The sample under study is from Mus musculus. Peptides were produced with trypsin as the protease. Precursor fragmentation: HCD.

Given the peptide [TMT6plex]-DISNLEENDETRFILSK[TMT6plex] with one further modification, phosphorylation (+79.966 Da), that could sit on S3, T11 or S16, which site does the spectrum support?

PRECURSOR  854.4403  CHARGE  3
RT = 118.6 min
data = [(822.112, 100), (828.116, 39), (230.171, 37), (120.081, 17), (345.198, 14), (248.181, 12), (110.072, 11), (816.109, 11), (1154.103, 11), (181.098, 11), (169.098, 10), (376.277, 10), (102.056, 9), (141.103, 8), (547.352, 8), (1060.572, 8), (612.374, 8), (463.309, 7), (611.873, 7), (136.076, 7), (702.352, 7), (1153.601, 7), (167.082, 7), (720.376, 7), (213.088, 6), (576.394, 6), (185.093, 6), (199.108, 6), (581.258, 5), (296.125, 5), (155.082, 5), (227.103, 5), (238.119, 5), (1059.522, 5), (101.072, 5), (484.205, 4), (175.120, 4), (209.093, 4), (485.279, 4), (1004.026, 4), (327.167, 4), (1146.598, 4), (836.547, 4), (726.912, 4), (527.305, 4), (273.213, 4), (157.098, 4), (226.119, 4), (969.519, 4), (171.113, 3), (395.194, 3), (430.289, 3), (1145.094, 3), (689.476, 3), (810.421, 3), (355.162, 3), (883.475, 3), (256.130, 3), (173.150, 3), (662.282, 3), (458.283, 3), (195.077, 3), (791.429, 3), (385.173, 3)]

The observation of y(7)^2 at 547.352 and y(8)^2 at 611.873 is consistent with S3 and inconsistent with T11. Checked against y(2) at 463.309, y(7)^2 at 547.352 and y(8)^2 at 611.873: S3 fits, no fit for S16. site: S3 | peptide: [TMT6plex]-DIS[Phospho]NLEENDETRFILSK[TMT6plex].

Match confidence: 99%
Fragment assignments: {"imm(E)": 102.06, "imm(F)": 120.08, "intact tag": 230.17, "b(1)": 345.20, "y(1)": 376.28, "a(2)": 430.29, "b(2)": 458.28, "y(2)": 463.31, "b(3)-98": 527.31, "y(7)^2": 547.35, "y(3)": 576.39, "y(8)^2": 611.87, "y(8)^2 iso1": 612.37, "y(4)": 689.48, "y(5)": 836.55, "b(6)-98": 883.48}